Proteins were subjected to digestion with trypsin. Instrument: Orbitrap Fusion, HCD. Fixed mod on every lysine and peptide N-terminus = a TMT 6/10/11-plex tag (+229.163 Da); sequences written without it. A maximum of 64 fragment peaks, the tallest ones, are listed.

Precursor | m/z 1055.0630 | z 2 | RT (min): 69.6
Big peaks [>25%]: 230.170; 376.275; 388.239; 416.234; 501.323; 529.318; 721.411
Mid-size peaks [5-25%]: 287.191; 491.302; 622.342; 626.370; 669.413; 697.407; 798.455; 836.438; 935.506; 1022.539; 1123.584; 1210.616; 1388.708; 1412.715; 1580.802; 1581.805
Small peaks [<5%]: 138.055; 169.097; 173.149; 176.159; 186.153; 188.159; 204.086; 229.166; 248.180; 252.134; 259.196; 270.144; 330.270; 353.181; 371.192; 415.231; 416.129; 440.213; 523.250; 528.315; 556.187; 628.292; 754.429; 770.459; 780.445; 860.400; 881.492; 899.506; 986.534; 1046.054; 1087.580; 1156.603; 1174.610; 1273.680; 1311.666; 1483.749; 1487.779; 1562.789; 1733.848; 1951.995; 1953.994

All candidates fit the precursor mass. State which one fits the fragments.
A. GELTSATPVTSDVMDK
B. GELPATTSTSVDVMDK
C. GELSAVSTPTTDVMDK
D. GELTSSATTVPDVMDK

Select B (GELPATTSTSVDVMDK). For the b and y ions, the match counts are 15 for A, 27 for B, 13 for C and 13 for D.

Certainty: near certain
Annotation: 169.097 is int(PA), 230.170 is whole tag, 252.134 is int(PAT-H2O), 259.196 is a1, 270.144 is int(PAT), 287.191 is b1, 371.192 is int(PATT), 376.275 is y1, 388.239 is a2, 416.234 is b2, 491.302 is y2, 501.323 is a3, 529.318 is b3, 622.342 is y3, 626.370 is b4, 669.413 is a5, 697.407 is b5, 721.411 is y4, 770.459 is a6, 780.445 is b6-H2O, 798.455 is b6, 836.438 is y5, 881.492 is b7-H2O, 899.506 is b7, 935.506 is y6, 986.534 is b8, 1022.539 is y7, 1046.054 is precursor-H2O(2+), 1087.580 is b9, 1123.584 is y8, 1156.603 is b10-H2O, 1174.610 is b10, 1210.616 is y9, 1273.680 is b11, 1311.666 is y10, 1388.708 is b12, 1412.715 is y11, 1483.749 is y12, 1487.779 is b13, 1562.789 is y13-H2O, 1580.802 is y13, 1581.805 is y13+i, 1733.848 is b15